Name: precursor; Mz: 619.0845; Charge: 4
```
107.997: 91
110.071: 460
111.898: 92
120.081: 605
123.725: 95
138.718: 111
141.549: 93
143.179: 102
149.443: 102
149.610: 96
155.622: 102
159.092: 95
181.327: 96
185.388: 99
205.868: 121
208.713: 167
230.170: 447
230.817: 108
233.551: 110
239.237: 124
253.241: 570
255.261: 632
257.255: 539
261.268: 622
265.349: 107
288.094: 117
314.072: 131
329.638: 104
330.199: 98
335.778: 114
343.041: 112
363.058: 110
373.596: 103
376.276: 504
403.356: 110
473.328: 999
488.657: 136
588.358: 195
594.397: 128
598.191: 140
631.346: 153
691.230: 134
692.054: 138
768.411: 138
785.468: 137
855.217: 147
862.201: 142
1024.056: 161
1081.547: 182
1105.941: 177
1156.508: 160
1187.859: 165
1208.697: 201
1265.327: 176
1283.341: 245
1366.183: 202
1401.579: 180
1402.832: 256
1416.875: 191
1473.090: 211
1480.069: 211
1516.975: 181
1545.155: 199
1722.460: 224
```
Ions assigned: imm(H) at 110.07, imm(F) at 120.08, intact tag at 230.17, y1 at 376.28, y2 at 473.33, y3 at 588.36, b4 at 631.35, b5 at 768.41
First choice: [TMT6plex]-VAC[Carbamidomethyl]AHLDTIGETFQLDPK[TMT6plex] (90%)
Modified residues: a TMT 6/10/11-plex tag on the N-terminus, carbamidomethylation on C3 and a TMT 6/10/11-plex tag on K18
Chemical formula: C104[13C]8H179N25[15N]2O33S
Mass error: +0.0 ppm
Cleavages seen: 5 of 17
Protein: T-complex protein 1 subunit epsilon (MGAL_10B076912, A0A8B6BGH3)
Position in protein: 143-160
Protein's organism: Mytilus galloprovincialis
Precursor neutral mass: 2472.309 Da
Order taken from the database: V1-A4, L6-L15

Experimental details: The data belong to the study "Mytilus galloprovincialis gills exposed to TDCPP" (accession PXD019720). Organism of origin: Mytilus galloprovincialis. Experimental condition: run type: fraction series; material: gills; mixed conditions: control, solvent control (acetone) and TDCPP 10 µg/L at 7 and 28 days; extract: high pH reversed-phase peptide fraction; fraction: fraction 5. The digest was prepared with trypsin. The mass spectrometer used for acquisition was LTQ Orbitrap Elite.